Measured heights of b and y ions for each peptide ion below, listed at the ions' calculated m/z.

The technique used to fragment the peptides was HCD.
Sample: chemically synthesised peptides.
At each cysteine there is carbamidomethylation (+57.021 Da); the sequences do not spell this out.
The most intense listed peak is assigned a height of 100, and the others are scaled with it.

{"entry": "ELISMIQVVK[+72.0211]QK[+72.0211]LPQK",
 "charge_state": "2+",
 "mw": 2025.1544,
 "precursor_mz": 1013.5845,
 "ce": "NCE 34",
 "mz": [147.113,243.134,275.171,356.218,372.224,443.250,485.308,574.291,685.424,687.375,771.434,813.483,815.433,914.502,1013.599,1112.667,1211.736,1339.794,1452.878,1583.919,1670.951],
 "y": [8,32,7,6,100,6,21,8,13,3,2,13,3,6,77,20,13,15,10,2,5],
 "ann": ["y1","b2","y2","b3","y3","b4","y4","b5","y5","b6","b12 2+","y6","b7","b8","y7","y8","y9","y10","y11","y12","y13"]}

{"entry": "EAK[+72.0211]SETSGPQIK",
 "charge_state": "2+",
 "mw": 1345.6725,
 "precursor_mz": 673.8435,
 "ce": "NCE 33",
 "mz": [147.113,201.087,260.197,388.255,401.203,485.308,488.235,542.330,544.249,573.804,617.278,629.362,730.409,859.452,862.379,946.484,1146.600,1200.574],
 "y": [12,2,5,1,28,18,1,25,1,5,1,26,44,30,1,100,10,2],
 "ann": ["y1","b2","y2","y3","b3","y4","b4","y5","b10 2+","y10 2+","b5","y6","y7","y8","b8","y9","y10","b11"]}

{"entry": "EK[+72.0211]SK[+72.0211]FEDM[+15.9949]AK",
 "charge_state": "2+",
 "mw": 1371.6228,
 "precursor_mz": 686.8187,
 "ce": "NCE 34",
 "mz": [147.113,218.150,330.166,365.185,417.198,478.723,480.212,522.239,609.255,622.297,756.323,956.439,1043.471],
 "y": [18,16,30,24,7,7,37,2,51,3,100,29,88],
 "ann": ["y1","y2","b2","y3","b3","y7 2+","y4","y8 2+","y5","y9 2+","y6","y7","y8"]}

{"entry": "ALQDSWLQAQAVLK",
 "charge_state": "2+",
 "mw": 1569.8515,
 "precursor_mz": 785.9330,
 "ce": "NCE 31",
 "mz": [147.113,185.128,260.197,359.265,428.214,430.302,515.246,558.361,629.398,701.325,757.457,870.541,942.468,1013.505,1056.620,1141.564,1143.652,1258.679,1386.738],
 "y": [59,70,39,19,38,32,29,13,54,12,100,58,8,1,30,7,36,29,2],
 "ann": ["y1","b2","y2","y3","b4","y4","b5","y5","y6","b6","y7","y8","b8","b9","y9","b10","y10","y11","y12"]}

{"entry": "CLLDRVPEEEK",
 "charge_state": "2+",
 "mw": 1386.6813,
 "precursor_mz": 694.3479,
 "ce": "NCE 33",
 "mz": [147.113,274.122,276.155,405.198,556.774,631.293,658.334,757.403,886.463,983.498,1001.490,1112.541,1114.574,1241.583],
 "y": [100,46,49,17,9,47,37,65,31,62,39,100,69,60],
 "ann": ["y1","b2","y2","y3","b9 2+","y5","b5","b6","y7","b8","y8","b9","y9","b10"]}

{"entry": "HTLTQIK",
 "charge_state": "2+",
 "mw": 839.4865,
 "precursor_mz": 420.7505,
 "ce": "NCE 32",
 "mz": [147.113,227.126,239.114,260.197,291.156,352.198,388.255,453.246,489.303,581.304,602.387,694.388,703.435],
 "y": [100,2,73,34,3,11,10,16,26,55,54,17,88],
 "ann": ["y1","b4 2+","b2","y2","b5 2+","b3","y3","b4","y4","b5","y5","b6","y6"]}

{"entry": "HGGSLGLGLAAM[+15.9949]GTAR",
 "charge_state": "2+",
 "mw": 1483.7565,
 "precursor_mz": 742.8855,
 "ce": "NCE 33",
 "mz": [175.119,195.088,246.156,252.109,339.141,404.225,432.240,452.225,509.247,551.261,622.331,679.352,693.335,792.436,806.419,863.440,934.510,976.524,1033.546,1081.546,1146.630,1233.662,1290.683,1347.705],
 "y": [42,100,8,21,37,11,6,27,26,5,29,13,16,16,10,55,8,12,47,11,17,9,26,53],
 "ann": ["y1","b2","y2","b3","b4","y4","b10 2+","b5","b6","y5","b7","b8","y7","b9","y8","y9","b11","y10","y11","b12","y12","y13","y14","y15"]}

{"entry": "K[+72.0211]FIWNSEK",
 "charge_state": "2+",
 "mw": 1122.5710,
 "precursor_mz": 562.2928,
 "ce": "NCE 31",
 "mz": [147.113,276.155,348.192,363.187,461.276,462.235,477.230,663.310,761.398,776.394,848.430,923.462],
 "y": [41,8,43,24,25,3,50,67,1,100,5,56],
 "ann": ["y1","y2","b2","y3","b3","y7 2+","y4","y5","b5","y6","b6","y7"]}

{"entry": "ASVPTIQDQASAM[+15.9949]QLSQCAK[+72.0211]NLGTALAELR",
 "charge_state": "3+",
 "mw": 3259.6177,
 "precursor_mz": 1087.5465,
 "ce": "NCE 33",
 "mz": [159.076,175.119,258.145,288.203,417.246,456.245,488.283,569.329,601.367,672.404,697.388,773.452,830.473,940.473,943.557,1011.511,1057.600,1098.543,1257.716,1316.615,1328.753,1444.674,1453.721,1557.758],
 "y": [2,17,3,29,19,2,29,3,20,22,3,16,100,3,30,4,59,3,28,3,23,2,2,3],
 "ann": ["b2","y1","b3","y2","y3","b5","y4","b6","y5","y6","b7","y7","y8","b9","y9","b10","y10","b11","y11","b13","y12","b14","y26 2+","b15"]}

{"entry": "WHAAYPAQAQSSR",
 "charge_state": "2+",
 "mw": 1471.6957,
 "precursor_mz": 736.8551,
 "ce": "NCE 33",
 "mz": [175.119,262.151,324.146,349.183,395.183,399.190,477.242,575.286,676.337,844.427,1007.490],
 "y": [77,27,6,12,43,12,100,10,5,51,28],
 "ann": ["y1","y2","b2","y3","b3","b7 2+","y4","y11 2+","y6","y8","y9"]}

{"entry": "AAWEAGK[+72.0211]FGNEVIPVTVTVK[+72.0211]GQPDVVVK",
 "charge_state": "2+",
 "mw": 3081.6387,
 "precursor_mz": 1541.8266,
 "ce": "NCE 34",
 "mz": [147.113,444.318,458.203,656.398,786.378,841.478,933.446,1041.594,1233.553,1241.710,1441.826,1637.947],
 "y": [11,14,20,100,44,52,12,33,23,21,24,62],
 "ann": ["y1","y4","b4","y6","b7","y8","b8","y9","b11","y11","y13","y15"]}

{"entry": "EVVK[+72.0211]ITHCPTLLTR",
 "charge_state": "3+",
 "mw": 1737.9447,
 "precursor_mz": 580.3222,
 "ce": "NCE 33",
 "mz": [175.119,229.118,276.167,328.187,350.721,389.251,440.250,502.335,603.382,675.858,700.435],
 "y": [38,28,8,3,4,17,4,20,16,3,100],
 "ann": ["y1","b2","y2","b3","y6 2+","y3","b7 2+","y4","y5","b11 2+","y6"]}

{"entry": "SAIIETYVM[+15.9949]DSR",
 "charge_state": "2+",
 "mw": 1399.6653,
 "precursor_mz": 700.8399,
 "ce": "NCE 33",
 "mz": [159.076,175.119,262.151,272.160,377.178,385.245,514.287,524.213,623.282,786.345,887.393,1016.435,1129.519,1242.604],
 "y": [27,19,51,100,9,11,3,17,23,33,62,75,41,3],
 "ann": ["b2","y1","y2","b3","y3","b4","b5","y4","y5","y6","y7","y8","y9","y10"]}

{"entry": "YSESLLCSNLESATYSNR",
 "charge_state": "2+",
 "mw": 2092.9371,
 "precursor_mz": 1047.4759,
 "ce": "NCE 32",
 "mz": [175.119,251.103,289.162,376.194,380.145,467.177,539.257,580.261,640.305,693.345,701.307,711.342,798.374,853.376,927.417,940.408,1040.501,1154.544,1167.535,1241.576,1296.578,1383.610,1401.606,1514.690,1555.694,1627.774,1714.807],
 "y": [26,23,14,29,11,15,32,9,39,20,2,23,75,5,44,3,36,30,2,66,1,1,100,54,1,1,9],
 "ann": ["y1","b2","y2","y3","b3","b4","y4","b5","y5","b6","y12 2+","y6","y7","b7","y8","b8","y9","y10","b10","y11","b11","b12","y12","y13","b14","y14","y15"]}